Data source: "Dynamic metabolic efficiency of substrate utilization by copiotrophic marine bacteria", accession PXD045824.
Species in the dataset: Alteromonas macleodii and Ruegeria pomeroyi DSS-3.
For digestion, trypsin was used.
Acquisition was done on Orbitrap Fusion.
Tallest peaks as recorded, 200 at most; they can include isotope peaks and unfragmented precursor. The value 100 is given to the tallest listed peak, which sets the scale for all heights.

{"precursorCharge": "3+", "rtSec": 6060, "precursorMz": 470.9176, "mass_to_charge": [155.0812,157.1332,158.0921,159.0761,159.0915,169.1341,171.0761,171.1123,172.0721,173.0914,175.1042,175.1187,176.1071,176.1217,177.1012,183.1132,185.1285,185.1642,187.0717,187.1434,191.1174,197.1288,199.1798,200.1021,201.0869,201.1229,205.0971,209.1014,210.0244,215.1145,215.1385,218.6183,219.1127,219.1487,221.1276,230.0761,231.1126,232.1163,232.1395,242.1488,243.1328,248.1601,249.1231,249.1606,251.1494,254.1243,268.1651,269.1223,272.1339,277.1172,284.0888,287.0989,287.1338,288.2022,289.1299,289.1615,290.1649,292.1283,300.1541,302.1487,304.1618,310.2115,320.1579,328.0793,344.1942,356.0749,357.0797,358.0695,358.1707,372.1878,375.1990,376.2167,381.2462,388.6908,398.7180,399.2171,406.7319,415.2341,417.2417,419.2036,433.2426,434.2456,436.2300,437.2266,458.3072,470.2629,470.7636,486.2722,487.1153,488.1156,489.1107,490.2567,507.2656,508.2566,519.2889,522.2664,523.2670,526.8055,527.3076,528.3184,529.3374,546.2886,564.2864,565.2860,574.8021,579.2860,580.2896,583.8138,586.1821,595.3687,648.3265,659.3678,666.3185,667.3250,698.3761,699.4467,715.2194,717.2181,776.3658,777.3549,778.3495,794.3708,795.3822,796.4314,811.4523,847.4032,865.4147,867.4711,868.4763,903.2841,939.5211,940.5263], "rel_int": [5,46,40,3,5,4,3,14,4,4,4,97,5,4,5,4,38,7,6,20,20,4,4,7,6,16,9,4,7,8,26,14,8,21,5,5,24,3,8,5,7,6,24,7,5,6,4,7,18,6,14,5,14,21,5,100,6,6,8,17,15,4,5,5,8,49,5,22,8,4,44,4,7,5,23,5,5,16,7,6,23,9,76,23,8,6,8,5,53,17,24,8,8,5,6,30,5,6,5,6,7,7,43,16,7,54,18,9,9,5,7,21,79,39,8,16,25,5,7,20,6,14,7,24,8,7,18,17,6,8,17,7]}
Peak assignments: 175.12 -> y1 | 666.32 -> y6 | 579.29 -> y5 | 157.13 -> a2 | 375.20 -> y3 | 158.09 -> y1-NH3 | 667.33 -> y6 13C | 185.13 -> b2 | 522.27 -> y4 | 433.24 -> b4 | 777.35 -> y7-NH3 | 865.41 -> y8 | 580.29 -> y5 13C | 302.15 -> AFT-H2O internal | 415.23 -> b4-H2O | 304.16 -> y2 | 794.37 -> y7 | 287.13 -> y2-NH3 | 434.25 -> b4 13C | 358.17 -> y3-NH3 | 847.40 -> y8-H2O | 776.37 -> y7-H2O | 292.13 -> SGF internal | 528.32 -> b5-H2O | 523.27 -> y4 13C | 388.69 -> y7-H2O^2 | 320.16 -> AFT internal | 176.12 -> y1 13C
Best hit: LAFTLAQSGFAER
How sure: confident, 99%
Precursor mass error: +0.5 ppm | Cleavages seen: 10 of 12 | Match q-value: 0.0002 | Source protein: Phosphate acyltransferase (plsX, Q5LQJ6) | Location: 330-342 | Taxon: Ruegeria pomeroyi | Neutral mass: 1409.731 Da